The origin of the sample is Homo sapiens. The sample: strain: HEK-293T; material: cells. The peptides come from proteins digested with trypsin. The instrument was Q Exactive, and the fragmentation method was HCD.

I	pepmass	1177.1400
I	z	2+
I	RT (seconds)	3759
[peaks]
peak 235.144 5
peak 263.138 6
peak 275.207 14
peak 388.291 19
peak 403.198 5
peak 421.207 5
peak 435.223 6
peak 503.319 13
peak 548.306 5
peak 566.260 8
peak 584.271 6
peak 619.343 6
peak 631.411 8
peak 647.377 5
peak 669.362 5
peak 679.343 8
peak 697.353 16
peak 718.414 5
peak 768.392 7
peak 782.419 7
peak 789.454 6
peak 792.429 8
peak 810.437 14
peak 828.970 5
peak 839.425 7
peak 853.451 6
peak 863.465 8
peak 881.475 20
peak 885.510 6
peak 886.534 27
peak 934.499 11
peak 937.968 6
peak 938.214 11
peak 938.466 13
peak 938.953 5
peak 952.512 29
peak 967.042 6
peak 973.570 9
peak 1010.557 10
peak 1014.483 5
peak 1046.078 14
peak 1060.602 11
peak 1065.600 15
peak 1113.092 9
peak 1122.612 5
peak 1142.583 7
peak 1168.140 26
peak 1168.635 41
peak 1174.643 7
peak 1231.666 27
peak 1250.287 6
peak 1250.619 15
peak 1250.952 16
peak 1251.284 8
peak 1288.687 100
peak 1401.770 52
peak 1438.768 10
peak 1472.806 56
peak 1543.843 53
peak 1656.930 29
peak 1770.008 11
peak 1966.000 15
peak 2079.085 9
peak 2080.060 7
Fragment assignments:
- 235.14: a2
- 263.14: b2
- 275.21: y2
- 388.29: y3
- 403.20: b4-H2O
- 421.21: b4
- 435.22: internal-ASYL
- 503.32: y4
- 566.26: b5-H2O
- 584.27: b5
- 631.41: y5
- 669.36: a6
- 679.34: b6-H2O
- 697.35: b6
- 792.43: b7-H2O
- 810.44: b7
- 828.97: y17++
- 863.47: b8-H2O
- 881.48: b8
- 885.51: y18++
- 886.53: y8
- 934.50: b9-H2O
- 952.51: b9
- 967.04: y19++
- 973.57: y9
- 1010.56: y20++
- 1046.08: y21++
- 1060.60: y10
- 1065.60: b10
- 1122.61: b11
- 1168.14: precursor-H2O++
- 1168.64: precursor-NH3++
- 1174.64: y11
- 1231.67: y12
- 1288.69: y13
- 1401.77: y14
- 1472.81: y15
- 1543.84: y16
- 1656.93: y17
- 1770.01: y18
- 1966.00: b20
- 2079.09: b21
Shortlist:
1. YVASYLLAALGGNSSPSAKDIKK (0.99)
Modified residues: none; Elemental formula: C106H173N27O33